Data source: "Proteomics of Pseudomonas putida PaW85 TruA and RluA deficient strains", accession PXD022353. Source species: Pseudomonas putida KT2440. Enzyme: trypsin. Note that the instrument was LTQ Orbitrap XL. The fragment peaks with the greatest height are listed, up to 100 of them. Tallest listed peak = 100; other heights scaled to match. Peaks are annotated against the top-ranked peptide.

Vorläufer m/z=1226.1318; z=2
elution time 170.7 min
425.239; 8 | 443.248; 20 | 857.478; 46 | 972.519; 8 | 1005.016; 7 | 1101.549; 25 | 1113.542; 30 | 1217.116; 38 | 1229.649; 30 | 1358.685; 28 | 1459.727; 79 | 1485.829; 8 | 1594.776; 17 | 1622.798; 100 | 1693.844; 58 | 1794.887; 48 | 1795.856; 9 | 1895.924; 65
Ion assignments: 425.239: b4-H2O, 443.248: b4, 857.478: y8, 972.519: y9, 1005.016: y18^2+, 1101.549: y10, 1217.116: prec-H2O^2+, 1229.649: y11, 1358.685: y12, 1459.727: y13, 1594.776: b14, 1622.798: y14, 1693.844: y15, 1794.887: y16, 1895.924: y17
Rank 1: LLSEITTAYTEKEDQAGLEALR (confidence 99%)
Modifications: none; Molecular formula: C106H175N27O39; Backbone bonds with an ion: 11 of 21; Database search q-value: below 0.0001; Source protein: Protein translocase subunit SecA (secA, Q88N69); Organism: Pseudomonas putida; Observed mass: 2450.249 Da